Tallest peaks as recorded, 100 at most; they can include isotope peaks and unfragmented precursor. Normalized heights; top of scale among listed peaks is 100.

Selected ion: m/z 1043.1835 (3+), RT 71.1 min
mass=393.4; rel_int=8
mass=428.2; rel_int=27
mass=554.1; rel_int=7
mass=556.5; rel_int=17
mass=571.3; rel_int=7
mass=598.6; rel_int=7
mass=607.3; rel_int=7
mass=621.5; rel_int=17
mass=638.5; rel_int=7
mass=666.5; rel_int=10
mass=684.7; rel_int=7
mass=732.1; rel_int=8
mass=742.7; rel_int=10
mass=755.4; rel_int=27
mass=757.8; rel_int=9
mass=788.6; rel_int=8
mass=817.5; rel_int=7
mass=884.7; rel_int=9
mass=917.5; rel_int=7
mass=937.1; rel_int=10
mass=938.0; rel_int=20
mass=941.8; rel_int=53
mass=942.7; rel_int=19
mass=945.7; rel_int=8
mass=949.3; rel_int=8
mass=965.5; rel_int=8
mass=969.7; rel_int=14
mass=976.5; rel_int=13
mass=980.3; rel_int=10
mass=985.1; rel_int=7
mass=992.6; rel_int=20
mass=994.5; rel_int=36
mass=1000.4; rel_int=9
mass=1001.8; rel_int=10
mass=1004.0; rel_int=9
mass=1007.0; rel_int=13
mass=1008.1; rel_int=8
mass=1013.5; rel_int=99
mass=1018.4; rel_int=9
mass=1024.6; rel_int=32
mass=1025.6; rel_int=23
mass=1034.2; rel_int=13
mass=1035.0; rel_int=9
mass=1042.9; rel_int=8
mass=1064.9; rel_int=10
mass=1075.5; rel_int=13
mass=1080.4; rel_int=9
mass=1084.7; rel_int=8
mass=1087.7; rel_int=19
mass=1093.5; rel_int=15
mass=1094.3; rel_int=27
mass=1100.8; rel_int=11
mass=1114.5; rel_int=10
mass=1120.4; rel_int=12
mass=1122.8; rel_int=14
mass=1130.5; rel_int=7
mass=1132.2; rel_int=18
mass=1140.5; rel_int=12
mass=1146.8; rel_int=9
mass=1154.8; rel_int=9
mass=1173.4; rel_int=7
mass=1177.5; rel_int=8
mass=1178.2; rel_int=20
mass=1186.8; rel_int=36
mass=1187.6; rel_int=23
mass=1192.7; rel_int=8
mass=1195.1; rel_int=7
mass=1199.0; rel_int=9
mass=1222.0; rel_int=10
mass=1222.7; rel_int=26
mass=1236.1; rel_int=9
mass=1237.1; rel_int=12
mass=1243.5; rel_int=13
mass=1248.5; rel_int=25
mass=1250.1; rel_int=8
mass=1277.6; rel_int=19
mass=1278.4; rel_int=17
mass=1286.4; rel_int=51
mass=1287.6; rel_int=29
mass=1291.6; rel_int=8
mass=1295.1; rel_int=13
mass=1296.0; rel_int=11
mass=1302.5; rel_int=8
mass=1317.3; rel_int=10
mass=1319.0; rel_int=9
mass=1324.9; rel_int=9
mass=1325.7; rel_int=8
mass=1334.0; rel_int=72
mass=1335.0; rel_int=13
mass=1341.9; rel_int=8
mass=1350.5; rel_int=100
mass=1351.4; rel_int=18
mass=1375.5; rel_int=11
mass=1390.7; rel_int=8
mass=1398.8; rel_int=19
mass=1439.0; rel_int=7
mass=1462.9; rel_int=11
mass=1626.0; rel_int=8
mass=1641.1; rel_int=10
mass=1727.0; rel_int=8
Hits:
  TVM[+15.9949]IPGPQLKPEEEYEEAQGEAQKPQLA selected as M+1 - 45%
  TVM[+15.9949]IPGPQ[+0.9840]LKPEEEYEEAQGEAQKPQLA - 35%
Marked peaks for the first candidate: 428.2 -> y4; 556.5 -> y5; 666.5 -> y6-H2O; 755.4 -> y7; 884.7 -> y8; 941.8 -> y9; 942.7 -> y9 isotope; 976.5 -> y26+++; 985.1 -> b17-H2O++; 1013.5 -> b27+++; 1084.7 -> b19-H2O++; 1087.7 -> y19++; 1093.5 -> b19++; 1140.5 -> y11; 1186.8 -> b21++; 1222.0 -> b22++; 1286.4 -> b23++; 1334.0 -> y24++; 1350.5 -> b24++; 1398.8 -> y13 or b25++; 1462.9 -> b26++

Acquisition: Origin (species): Homo sapiens. Experimental condition: strain: HUVEC; material: cells. Enzyme: trypsin. Fragmentation was carried out by CID, with LTQ Orbitrap Elite as the instrument. The fragment scans are low resolution (about ±0.5 m/z).